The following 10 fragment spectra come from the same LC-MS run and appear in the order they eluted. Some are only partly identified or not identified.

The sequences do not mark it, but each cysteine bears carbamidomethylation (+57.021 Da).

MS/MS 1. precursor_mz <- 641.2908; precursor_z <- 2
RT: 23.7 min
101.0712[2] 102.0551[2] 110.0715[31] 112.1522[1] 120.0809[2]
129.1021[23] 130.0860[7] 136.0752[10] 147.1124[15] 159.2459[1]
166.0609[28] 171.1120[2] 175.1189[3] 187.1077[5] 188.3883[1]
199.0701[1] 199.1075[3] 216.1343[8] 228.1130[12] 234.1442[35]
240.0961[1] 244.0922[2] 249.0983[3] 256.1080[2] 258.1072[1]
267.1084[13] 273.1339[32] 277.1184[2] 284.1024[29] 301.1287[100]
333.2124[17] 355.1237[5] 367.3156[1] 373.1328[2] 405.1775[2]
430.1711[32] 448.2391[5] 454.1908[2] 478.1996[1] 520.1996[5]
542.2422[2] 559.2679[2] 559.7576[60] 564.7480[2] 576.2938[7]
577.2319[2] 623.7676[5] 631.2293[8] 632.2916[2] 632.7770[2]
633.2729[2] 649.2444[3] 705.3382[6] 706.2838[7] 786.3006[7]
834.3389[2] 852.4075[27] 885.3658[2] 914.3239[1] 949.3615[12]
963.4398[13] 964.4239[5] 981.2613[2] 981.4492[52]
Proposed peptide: YHEFEQDVSK
Confidence in the match: confident, 99%
Other contenders: none found
Peak assignments: 101.07 (imm. Q) | 102.06 (imm. E) | 110.07 (imm. H) | 120.08 (imm. F) | 129.10 (y1-H2O) | 130.09 (y1-NH3) | 136.08 (imm. Y) | 147.11 (y1) | 187.11 (internal VS) | 216.13 (y2-H2O) | 234.14 (y2) | 240.10 (internal EQ-H2O) | 244.09 (internal QD) | 249.10 (internal HE-H2O) | 258.11 (internal EQ) | 267.11 (internal HE) | 273.13 (a2) | 277.12 (internal EF) | 301.13 (b2) | 333.21 (y3) | 355.12 (internal EQD-H2O) | 373.13 (internal EQD) | 405.18 (internal FEQ) | 430.17 (b3) | 448.24 (y4) | 520.20 (internal FEQD) | 559.27 (y5-NH3) | 559.76 (y9++) | 576.29 (y5) | 632.78 (parent-NH3++) | 633.27 (parent-NH3++ 13C) | 705.34 (y6) | 706.28 (b5) | 834.34 (b6) | 852.41 (y7) | 949.36 (b7) | 963.44 (y8-H2O) | 964.42 (y8-NH3) | 981.45 (y8)

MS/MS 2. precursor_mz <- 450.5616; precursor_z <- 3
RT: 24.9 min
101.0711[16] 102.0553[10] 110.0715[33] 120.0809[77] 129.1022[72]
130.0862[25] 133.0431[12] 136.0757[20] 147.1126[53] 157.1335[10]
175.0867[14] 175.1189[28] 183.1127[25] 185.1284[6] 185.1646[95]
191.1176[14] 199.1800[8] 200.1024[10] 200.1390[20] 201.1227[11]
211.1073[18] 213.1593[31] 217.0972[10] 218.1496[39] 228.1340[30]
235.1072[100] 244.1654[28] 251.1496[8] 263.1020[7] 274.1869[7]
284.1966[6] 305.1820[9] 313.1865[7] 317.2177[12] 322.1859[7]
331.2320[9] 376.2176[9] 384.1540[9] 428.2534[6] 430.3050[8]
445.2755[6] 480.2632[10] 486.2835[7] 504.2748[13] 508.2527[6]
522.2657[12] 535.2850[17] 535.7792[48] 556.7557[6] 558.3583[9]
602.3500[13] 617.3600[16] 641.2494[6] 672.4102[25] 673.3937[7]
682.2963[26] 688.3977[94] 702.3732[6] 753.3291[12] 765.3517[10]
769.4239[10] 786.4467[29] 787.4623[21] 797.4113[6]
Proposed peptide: DFQNDKGDVIAK
Confidence in the match: confident, 99%
Other contenders: none found
Peak assignments: 101.07 (imm. Q) | 120.08 (imm. F) | 129.10 (y1-H2O) | 130.09 (y1-NH3) | 147.11 (y1) | 200.14 (y2-H2O) | 201.12 (y2-NH3) | 218.15 (y2) | 235.11 (a2) | 263.10 (b2) | 331.23 (y3) | 430.31 (y4) | 480.26 (y9++) | 535.29 (y10-H2O++) | 535.78 (y10-NH3++) | 602.35 (y6)
Likely interfering peptide: LVAIQASAK/2 at m/z 450.78, with 213.16 (b2) | 284.20 (b3) | 305.18 (y3) | 376.22 (y4) | 504.27 (y5) | 617.36 (y6) | 688.40 (y7) | 787.46 (y8)

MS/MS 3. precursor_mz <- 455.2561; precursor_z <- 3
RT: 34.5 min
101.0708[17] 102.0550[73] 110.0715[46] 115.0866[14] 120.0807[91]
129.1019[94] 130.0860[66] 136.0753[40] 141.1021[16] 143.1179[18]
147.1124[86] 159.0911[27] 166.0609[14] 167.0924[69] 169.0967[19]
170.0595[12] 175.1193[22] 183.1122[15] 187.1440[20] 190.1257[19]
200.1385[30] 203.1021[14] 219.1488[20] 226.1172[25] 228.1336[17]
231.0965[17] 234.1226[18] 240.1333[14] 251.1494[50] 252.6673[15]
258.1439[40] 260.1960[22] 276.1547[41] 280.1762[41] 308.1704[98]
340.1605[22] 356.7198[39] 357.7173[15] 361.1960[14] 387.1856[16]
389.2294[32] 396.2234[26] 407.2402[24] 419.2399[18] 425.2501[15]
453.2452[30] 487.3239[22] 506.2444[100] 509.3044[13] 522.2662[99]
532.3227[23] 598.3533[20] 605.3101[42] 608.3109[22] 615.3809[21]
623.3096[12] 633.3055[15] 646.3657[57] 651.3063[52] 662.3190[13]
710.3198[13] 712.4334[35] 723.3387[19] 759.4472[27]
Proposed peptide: LHPALNLVTEEK
Confidence in the match: confident, 99%
Other contenders: none found
Peak assignments: 102.06 (imm. E) | 110.07 (imm. H) | 129.10 (y1-H2O) | 130.09 (y1-NH3) | 147.11 (y1) | 203.10 (y3++) | 251.15 (b2) | 258.14 (y2-H2O) | 276.15 (y2) | 387.19 (y3-H2O) | 396.22 (internal PALN) | 419.24 (b4) | 506.24 (y4) | 509.30 (internal PALNL) | 532.32 (b5) | 605.31 (y5) | 646.37 (b6) | 759.45 (b7)

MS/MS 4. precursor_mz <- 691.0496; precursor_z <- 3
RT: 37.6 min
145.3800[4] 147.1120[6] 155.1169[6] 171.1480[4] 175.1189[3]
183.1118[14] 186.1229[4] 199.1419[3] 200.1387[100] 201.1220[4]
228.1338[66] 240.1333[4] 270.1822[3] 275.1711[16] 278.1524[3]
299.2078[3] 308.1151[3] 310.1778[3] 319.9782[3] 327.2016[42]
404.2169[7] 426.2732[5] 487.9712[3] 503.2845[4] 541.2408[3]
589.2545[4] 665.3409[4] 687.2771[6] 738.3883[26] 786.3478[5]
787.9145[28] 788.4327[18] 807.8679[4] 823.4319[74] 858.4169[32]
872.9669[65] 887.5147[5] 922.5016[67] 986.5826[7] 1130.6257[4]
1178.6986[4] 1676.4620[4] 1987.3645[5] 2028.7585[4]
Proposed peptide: NIVVAVGGRPHIPEEVEGAK
Confidence in the match: confident, 99%
Other contenders: none found
Peak assignments: 147.11 (y1) | 171.15 (internal VV-CO) | 199.14 (internal VV) | 200.14 (a2) | 201.12 (y2-NH3) | 228.13 (b2) | 270.18 (internal VVA) | 275.17 (y3) | 299.21 (a3) | 310.18 (b3-NH3) | 327.20 (b3) | 404.22 (y4) | 426.27 (b4) | 503.28 (y5) | 738.39 (y14++) | 787.91 (y15++) | 823.43 (y16++) | 858.42 (y8) | 872.97 (y17++) | 922.50 (y18++)

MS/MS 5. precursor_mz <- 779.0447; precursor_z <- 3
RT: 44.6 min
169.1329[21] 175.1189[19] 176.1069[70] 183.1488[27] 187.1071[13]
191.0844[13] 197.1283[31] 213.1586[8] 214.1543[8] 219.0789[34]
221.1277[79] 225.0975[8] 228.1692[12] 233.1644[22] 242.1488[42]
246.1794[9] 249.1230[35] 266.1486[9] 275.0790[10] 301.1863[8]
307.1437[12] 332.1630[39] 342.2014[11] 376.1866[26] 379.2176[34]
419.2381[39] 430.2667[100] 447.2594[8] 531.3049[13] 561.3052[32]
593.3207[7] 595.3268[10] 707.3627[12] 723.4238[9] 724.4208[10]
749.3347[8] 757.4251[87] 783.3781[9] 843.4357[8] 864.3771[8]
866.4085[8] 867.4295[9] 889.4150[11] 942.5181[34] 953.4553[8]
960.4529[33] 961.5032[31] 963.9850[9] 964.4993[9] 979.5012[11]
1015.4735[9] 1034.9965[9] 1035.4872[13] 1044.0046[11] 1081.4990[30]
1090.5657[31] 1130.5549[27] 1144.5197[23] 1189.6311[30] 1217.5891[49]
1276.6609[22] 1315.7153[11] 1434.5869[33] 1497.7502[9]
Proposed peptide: FTCNQTGLHSVEGFPVMPSVK
Confidence in the match: confident, 99%
Other contenders: none found
Peak assignments: 221.13 (a2) | 228.17 (y2-H2O) | 246.18 (y2) | 249.12 (b2) | 379.22 (y7++) | 430.27 (y4) | 561.31 (y5) | 595.33 (y11++) | 707.36 (y13++) | 757.43 (y7) | 961.50 (y9) | 963.99 (y18++) | 1035.00 (y19-H2O++) | 1035.49 (y19-NH3++) | 1044.00 (y19++) | 1090.57 (y10) | 1189.63 (y11) | 1276.66 (y12)

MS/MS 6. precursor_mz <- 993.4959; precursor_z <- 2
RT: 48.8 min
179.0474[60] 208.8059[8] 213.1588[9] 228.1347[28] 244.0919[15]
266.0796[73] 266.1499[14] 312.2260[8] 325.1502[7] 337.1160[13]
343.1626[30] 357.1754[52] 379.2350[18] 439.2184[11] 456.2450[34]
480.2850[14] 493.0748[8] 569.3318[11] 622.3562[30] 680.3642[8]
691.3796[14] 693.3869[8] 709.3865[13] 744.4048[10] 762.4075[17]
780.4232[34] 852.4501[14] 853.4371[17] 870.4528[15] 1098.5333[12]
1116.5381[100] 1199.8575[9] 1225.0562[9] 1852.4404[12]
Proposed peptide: LNEVLTEAPPALTAASAASC
Confidence in the match: probable, 90%
Other contenders: none found
Peak assignments: 179.05 (y1) | 213.16 (internal VL) | 228.13 (b2) | 244.09 (internal NE) | 266.08 (y2) | 266.15 (internal APP) | 325.15 (internal NEV-H2O) | 337.12 (y3) | 343.16 (internal NEV) | 357.18 (b3) | 379.24 (internal PPAL) | 439.22 (b4-NH3) | 456.25 (b4) | 569.33 (b5) | 852.45 (b8-H2O) | 853.44 (b8-NH3) | 870.45 (b8) | 1098.53 (y12-H2O) | 1116.54 (y12)

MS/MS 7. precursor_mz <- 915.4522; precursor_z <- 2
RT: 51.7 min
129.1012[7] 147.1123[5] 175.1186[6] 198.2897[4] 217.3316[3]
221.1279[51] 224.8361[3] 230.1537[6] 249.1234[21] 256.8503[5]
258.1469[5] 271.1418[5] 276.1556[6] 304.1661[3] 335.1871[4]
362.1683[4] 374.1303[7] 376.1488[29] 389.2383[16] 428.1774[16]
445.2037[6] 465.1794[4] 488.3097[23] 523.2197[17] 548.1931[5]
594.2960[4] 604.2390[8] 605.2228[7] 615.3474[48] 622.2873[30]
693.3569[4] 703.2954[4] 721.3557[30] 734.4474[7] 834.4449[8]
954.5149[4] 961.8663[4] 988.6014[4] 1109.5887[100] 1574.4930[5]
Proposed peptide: TFSDNGVPYDFVVLEK
Confidence in the match: probable, 90%
Other contenders: none found
Peak assignments: 129.10 (y1-H2O) | 147.11 (y1) | 221.13 (a2) | 249.12 (b2) | 258.15 (y2-H2O) | 271.14 (internal NGV) | 276.16 (y2) | 362.17 (internal DFV) | 374.13 (internal SDNG) | 376.15 (internal PYD) | 389.24 (y3) | 488.31 (y4) | 523.22 (internal PYDF) | 548.19 (b5-NH3) | 604.24 (b6-H2O) | 605.22 (b6-NH3) | 622.29 (internal PYDFV) | 703.30 (b7-H2O) | 721.36 (internal PYDFVV) | 734.45 (y6) | 1109.59 (y9)

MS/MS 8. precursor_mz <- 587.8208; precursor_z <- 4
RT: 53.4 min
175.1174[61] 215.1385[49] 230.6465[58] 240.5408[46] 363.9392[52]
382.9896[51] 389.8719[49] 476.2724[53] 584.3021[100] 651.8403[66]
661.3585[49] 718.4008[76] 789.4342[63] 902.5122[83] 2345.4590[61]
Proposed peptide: QQLHPSVISHGYVLALEDTLK
Confidence in the match: possible, 60%
Other contenders: none found
Peak assignments: 215.14 (internal TL) | 476.27 (y4) | 584.30 (b11-NH3++) | 718.40 (y6) | 789.43 (y7) | 902.51 (y8)

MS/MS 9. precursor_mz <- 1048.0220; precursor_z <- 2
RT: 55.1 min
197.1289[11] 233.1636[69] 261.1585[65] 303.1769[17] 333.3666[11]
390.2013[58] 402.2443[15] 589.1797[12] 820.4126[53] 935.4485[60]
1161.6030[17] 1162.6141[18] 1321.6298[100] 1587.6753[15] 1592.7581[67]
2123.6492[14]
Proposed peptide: LFEIGDVCLLDSTTEVGAR
Confidence in the match: confident, 99%
Other contenders: none found
Peak assignments: 233.16 (a2) | 261.16 (b2) | 303.18 (y3) | 390.20 (b3) | 402.24 (y4) | 820.41 (y8) | 935.45 (y9) | 1161.60 (y11) | 1162.61 (y11 13C) | 1321.63 (y12) | 1592.76 (y15)

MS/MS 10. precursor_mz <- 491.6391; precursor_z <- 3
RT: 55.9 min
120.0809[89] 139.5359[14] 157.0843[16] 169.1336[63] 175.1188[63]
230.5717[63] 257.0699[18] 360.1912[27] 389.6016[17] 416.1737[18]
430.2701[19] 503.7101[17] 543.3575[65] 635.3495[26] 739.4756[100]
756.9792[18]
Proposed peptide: KFPYVVPVLAALR
Confidence in the match: probable, 90%
Other contenders: none found
Peak assignments: 120.08 (imm. F) | 175.12 (y1) | 360.19 (internal PYV) | 430.27 (y4) | 543.36 (y5) | 635.35 (b5) | 739.48 (y7)

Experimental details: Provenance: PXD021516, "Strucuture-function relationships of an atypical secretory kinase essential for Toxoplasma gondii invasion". The sample was prepared from Toxoplasma gondii GT1. Toxoplasma gondii tachyzoites with the rhoptry kinase RON13 knocked down were compared with parental parasites. RON4 was immunoprecipitated and analysed by mass spectrometry to study the RON complex. The study aims to show how RON13 affects phosphorylation and invasion. The proteins had been digested by trypsin. Measurements were performed with Q Exactive Plus as the instrument.